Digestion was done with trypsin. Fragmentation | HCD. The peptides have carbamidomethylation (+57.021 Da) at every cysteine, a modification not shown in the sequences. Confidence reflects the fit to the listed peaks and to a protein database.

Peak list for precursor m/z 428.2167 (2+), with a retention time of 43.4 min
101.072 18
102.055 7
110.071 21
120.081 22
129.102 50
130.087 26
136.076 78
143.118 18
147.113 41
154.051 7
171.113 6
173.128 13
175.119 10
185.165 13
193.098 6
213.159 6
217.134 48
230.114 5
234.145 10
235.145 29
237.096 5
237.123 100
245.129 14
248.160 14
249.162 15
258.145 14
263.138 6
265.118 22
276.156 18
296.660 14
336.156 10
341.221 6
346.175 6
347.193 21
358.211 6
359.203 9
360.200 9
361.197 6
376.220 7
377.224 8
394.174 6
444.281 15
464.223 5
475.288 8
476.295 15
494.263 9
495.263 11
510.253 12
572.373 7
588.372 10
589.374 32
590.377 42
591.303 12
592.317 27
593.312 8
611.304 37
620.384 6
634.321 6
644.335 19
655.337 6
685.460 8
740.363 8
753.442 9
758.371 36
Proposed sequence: PFTYAEK, probability 0.99
Error: +1.7 ppm
Backbone bonds with an ion: 6 of 6
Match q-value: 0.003
Precursor neutral mass: 854.419 Da
Residues whose order the peaks leave open: none
Ions assigned:
| m/z | ion |
|---|---|
| 136.076 | imm(Y) |
| 129.102 | y1-H2O |
| 217.134 | a2 |
| 147.113 | y1 |
| 611.304 | y5 |
| 758.371 | y6 |
| 130.087 | y1-NH3 |
| 120.081 | imm(F) |
| 347.193 | y3 |
| 276.156 | y2 |
| 245.129 | b2 |
| 258.145 | y2-H2O |
| 510.253 | y4 |
| 336.156 | internal-TYA |
| 740.363 | y6-H2O |
| 102.055 | imm(E) |
| 346.175 | b3 |